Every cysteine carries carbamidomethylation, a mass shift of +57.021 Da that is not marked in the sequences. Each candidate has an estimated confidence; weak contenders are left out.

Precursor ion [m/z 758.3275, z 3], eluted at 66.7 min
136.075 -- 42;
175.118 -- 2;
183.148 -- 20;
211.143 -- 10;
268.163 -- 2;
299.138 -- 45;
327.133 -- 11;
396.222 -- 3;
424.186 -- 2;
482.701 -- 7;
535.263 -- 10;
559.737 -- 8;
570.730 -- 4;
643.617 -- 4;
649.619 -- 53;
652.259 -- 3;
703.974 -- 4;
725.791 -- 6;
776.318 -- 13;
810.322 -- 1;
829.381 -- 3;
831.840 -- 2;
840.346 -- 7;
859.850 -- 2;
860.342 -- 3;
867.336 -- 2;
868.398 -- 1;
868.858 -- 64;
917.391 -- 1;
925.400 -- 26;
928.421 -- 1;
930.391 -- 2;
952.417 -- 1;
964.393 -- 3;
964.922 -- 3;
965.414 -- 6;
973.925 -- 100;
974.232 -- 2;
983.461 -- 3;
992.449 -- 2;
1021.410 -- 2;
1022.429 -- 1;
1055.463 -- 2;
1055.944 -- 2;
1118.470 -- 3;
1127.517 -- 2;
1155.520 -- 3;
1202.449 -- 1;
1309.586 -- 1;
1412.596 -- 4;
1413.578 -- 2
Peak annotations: nothing assigned
Putative peptide: no peptide assigned

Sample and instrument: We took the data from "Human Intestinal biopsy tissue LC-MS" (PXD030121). Species sampled: Homo sapiens. The sample: material: colon biopsy tissue; clinical group: severe ulcerative colitis; treatment: none (no infliximab history). The peptides result from digestion with trypsin. Instrument: Orbitrap Exploris 480, HCD.